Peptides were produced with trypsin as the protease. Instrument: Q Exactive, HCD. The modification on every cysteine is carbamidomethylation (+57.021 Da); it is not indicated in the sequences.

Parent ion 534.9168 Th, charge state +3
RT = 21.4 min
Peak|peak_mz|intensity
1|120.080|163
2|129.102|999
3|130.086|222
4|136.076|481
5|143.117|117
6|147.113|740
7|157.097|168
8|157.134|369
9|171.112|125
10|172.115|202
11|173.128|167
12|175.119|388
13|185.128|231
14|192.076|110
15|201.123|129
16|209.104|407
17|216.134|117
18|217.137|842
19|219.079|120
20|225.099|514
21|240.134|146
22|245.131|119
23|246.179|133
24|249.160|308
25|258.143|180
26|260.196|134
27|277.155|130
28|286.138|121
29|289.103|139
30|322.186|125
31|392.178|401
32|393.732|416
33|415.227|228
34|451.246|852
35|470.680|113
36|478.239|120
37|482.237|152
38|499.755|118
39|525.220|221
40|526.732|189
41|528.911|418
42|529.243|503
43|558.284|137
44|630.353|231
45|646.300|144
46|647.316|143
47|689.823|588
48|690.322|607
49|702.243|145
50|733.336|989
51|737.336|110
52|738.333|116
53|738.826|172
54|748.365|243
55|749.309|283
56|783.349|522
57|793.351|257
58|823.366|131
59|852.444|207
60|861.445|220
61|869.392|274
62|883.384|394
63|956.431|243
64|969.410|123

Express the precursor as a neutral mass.
Applying (m/z − 1.00728) × 3 yields 1601.729 Da.

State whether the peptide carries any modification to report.
No.

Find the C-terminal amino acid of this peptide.
Arginine [R].

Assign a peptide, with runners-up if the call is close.
1. HSSGSMDDRPSISAR	near certain

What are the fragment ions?
- 175.119: y1
- 225.099: b2
- 393.732: y7^2
- 451.246: y8^2
- 499.755: y9-18^2
- 528.911: p-18^3
- 529.243: p-17^3
- 630.353: y6
- 646.300: y12^2
- 689.823: y13^2
- 690.322: y13^2 13C
- 702.243: b7
- 733.336: y14^2

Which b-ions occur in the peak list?
b2 and b7.